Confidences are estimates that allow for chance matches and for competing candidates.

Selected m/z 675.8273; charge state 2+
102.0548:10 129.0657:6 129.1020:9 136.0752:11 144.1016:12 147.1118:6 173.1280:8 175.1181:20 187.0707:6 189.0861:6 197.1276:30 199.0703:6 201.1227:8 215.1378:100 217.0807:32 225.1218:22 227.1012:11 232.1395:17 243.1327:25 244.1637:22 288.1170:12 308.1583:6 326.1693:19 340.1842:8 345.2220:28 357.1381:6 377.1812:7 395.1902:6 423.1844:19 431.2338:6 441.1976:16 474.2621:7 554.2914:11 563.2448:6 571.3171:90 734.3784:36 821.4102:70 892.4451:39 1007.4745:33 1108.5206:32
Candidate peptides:
* ELTDASYPEIGR (confidence 99%)
Mods: none; Chemical formula: C58H91N15O22; Calculated mass: 1349.6463 Da; Precursor mass error: -4.6 ppm; Intensity explained: 81%; Bonds covered: 10 of 11; Source protein: Chromosomal replication initiator protein DnaA (dnaA, A0A0K2G696); Protein's organism: Nitrospira moscoviensis
Peak identities:
m/z 102.0548: a1
m/z 136.0752: imm. Y
m/z 175.1181: y1
m/z 187.0707: int(DA)
m/z 189.0861: int(TD-CO)
m/z 199.0703: int(TD-H2O)
m/z 215.1378: a2
m/z 217.0807: int(TD)
m/z 225.1218: b2-H2O
m/z 227.1012: int(PE)
m/z 232.1395: y2
m/z 243.1327: b2
m/z 288.1170: int(TDA)
m/z 326.1693: b3-H2O
m/z 340.1842: int(PEI)
m/z 345.2220: y3
m/z 441.1976: b4-H2O
m/z 474.2621: y4
m/z 554.2914: y5-NH3
m/z 571.3171: y5
m/z 734.3784: y6
m/z 821.4102: y7
m/z 892.4451: y8
m/z 1007.4745: y9
m/z 1108.5206: y10

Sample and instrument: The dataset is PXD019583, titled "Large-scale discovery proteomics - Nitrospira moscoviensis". The analysed material came from Nitrospira moscoviensis. Sample conditions: run type: fraction series; strain: M-1; genome: NZ_CP011801.1; material: cells; medium: NOB mineral salts medium with nitrite; setting: membrane bioreactor, steady state; extract: soluble protein fraction, high pH reversed-phase fractionated; fraction: high pH fraction 2. The protease used was trypsin. MS/MS acquired on Q Exactive.